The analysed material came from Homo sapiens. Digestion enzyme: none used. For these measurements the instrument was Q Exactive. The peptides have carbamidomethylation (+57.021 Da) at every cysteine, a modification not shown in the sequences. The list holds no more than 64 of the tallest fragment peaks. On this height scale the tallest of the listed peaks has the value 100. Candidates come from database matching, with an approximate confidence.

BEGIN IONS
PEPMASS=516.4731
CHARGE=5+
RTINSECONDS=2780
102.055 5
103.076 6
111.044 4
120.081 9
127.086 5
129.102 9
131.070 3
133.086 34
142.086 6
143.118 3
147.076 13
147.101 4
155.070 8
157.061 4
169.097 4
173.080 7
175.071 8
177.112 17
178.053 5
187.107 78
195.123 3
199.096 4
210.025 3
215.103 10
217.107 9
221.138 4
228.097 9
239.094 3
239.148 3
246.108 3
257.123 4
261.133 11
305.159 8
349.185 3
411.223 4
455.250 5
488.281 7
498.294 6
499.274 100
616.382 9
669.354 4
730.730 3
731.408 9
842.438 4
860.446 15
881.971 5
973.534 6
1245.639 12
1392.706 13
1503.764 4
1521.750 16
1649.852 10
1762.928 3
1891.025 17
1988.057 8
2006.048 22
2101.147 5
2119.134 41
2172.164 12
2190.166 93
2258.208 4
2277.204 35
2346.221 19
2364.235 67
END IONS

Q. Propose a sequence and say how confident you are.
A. DVSSALDKLKEFGNTLEDKAREL
Reliability: 99%

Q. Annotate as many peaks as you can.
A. imm. E (102.055), imm. F (120.081), internal SS-CO (147.076), internal SS-H2O (157.061), internal SS (175.071), a2 (187.107), b2 (215.103), internal SSA-H2O (228.097), internal SSA (246.108), y4 (488.281), y5 (616.382), y17^3 (669.354), y19^3 (730.730), y6 (731.408), y7-H2O (842.438), y7 (860.446), y15^2 (881.971), y8 (973.534), y11 (1245.639), y12 (1392.706), y13 (1521.750), y14 (1649.852), y15 (1762.928), y16 (1891.025), y17-H2O (1988.057), y17 (2006.048), y18 (2119.134), y19-H2O (2172.164), y19 (2190.166), y20 (2277.204), y21-H2O (2346.221), y21 (2364.235)

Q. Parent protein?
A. Apolipoprotein C-I (APOC1, P02654), residues 29 to 51.

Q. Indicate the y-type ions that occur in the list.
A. y4, y5, y6, y7, y8, y11, y12, y13, y14, y15, y16, y17, y18, y19, y20 and y21.